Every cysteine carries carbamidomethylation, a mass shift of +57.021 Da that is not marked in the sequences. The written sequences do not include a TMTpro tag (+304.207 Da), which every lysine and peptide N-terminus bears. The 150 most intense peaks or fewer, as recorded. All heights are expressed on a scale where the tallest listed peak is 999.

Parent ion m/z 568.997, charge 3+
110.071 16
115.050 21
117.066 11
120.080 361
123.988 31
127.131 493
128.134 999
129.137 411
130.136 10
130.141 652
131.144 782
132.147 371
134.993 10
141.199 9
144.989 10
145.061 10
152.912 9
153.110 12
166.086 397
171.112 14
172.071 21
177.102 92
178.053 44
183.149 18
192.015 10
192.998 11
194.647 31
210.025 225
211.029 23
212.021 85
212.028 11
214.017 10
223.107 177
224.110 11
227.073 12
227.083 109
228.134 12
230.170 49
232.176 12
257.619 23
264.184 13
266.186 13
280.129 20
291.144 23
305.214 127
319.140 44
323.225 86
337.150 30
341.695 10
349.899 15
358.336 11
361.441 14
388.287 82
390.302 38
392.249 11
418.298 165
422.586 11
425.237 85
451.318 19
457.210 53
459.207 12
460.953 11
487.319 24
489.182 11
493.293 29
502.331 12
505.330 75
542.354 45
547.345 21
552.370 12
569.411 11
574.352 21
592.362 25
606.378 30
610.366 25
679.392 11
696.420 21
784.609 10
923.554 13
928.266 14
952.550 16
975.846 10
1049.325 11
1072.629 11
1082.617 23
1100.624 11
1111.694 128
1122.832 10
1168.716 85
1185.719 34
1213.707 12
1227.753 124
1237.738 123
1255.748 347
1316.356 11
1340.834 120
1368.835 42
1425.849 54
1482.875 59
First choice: ISSSKGSLGGGF
Estimated confidence: 99%
Bond coverage: 11 of 11
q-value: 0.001
Source protein: Keratin, type I cytoskeletal 10 (KRT10, P13645)
Species: Homo sapiens
Measured neutral mass: 1703.969 Da
Cleavage: one end was not made by the enzyme
Order not fixed by the main ion series: none
Marked peaks:
115.050: internal GG
117.066: internal GS-CO
120.080: imm(F)
127.131: reporter ion
128.134: reporter ion
129.137: reporter ion
130.136: reporter ion
130.141: reporter ion
131.144: reporter ion
132.147: reporter ion
145.061: internal GS
166.086: y1
171.112: internal LG
172.071: internal GGG
223.107: y2
224.110: y2 isotope
228.134: internal LGG
280.129: y3
305.214: intact tag
319.140: y4-H2O
337.150: y4
390.302: a1
418.298: b1
487.319: b2-H2O
505.330: b2
547.345: b5-H2O++
574.352: b3-H2O
592.362: b3
679.392: b4
1111.694: b5
1168.716: b6
1227.753: a7
1237.738: b7-H2O
1255.748: b7
1340.834: a8
1368.835: b8
1425.849: b9
1482.875: b10

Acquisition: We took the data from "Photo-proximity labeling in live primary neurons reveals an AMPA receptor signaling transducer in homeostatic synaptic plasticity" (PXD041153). The sample originates from Rattus norvegicus. Photo-proximity labeling with antibody-conjugated flavin photocatalysts was used in live primary rat neurons to biotinylate and recover proteins near the GluA1 subunit of AMPA receptors. Enriched proteins were quantified by TMT multiplexed proteomics to find interactors, leading to a calcium sensor involved in homeostatic plasticity. Conditions of this sample: material: primary neurons. The digest was prepared with trypsin. Recorded on Orbitrap Exploris 480. Charge deconvolution was applied to those fragments whose charge was readable.